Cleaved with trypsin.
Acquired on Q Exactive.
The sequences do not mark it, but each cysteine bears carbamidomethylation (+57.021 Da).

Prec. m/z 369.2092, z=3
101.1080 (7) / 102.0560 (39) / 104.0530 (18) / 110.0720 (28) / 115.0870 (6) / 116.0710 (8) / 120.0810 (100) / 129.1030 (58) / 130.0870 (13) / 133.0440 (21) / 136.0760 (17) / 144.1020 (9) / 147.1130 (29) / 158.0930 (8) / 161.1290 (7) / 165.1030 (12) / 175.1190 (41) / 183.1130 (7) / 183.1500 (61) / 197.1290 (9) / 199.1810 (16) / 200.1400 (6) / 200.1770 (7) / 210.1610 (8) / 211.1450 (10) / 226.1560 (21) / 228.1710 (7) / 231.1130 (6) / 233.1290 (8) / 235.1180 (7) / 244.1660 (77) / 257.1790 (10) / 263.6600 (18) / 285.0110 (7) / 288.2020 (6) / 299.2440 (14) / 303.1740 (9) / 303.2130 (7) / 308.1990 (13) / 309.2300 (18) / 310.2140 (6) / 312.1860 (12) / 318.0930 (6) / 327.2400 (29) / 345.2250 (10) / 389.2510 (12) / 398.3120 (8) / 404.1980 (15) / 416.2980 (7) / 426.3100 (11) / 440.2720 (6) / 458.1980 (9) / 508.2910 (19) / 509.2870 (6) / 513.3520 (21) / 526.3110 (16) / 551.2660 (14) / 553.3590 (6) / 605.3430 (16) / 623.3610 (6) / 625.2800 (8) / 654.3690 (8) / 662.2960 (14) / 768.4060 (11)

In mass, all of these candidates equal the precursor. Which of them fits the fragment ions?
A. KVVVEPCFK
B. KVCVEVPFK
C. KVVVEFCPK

C - KVVVEFCPK. Matched fragment ions of the b and y series: 5 for A, 2 for B and 7 for C.

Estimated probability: 99%
Ions assigned: a1 101.1080; imm E 102.0560; imm F 120.0810; y1-H2O 129.1030; y1-NH3 130.0870; imm C(cam) 133.0440; y1 147.1130; a2 200.1770; b2-H2O 210.1610; b2-NH3 211.1450; y2-H2O 226.1560; b2 228.1710; y2 244.1660; a3 299.2440; b3-H2O 309.2300; b3-NH3 310.2140; b3 327.2400; a4 398.3120; y3 404.1980; b4 426.3100; y4 551.2660; y5-H2O 662.2960